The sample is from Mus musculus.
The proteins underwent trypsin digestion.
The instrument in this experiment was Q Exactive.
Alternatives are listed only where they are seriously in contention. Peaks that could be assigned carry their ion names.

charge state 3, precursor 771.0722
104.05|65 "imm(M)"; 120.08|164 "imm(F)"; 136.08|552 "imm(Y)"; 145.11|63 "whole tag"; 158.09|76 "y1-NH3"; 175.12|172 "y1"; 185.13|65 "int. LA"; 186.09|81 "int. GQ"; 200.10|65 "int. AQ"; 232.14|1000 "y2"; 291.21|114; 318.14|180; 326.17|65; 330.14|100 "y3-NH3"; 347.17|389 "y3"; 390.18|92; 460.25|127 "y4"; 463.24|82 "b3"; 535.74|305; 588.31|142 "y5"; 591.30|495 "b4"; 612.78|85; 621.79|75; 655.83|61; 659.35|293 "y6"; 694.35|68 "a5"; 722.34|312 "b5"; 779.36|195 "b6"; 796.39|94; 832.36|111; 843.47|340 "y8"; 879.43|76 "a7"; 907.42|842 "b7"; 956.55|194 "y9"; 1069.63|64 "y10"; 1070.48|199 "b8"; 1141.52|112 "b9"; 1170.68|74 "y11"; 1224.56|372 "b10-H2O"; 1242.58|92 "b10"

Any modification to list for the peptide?
Yes, as follows: an iTRAQ 4-plex tag on the N-terminus and deamidation on N18.

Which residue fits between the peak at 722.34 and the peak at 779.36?
Between the peaks lies a gap of 57.02, matching glycine (G), for which the residue mass is 57.02.

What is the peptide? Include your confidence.
[+144.1021]-FGNQMGQYATLLALAQLN[+0.9840]GR 0.99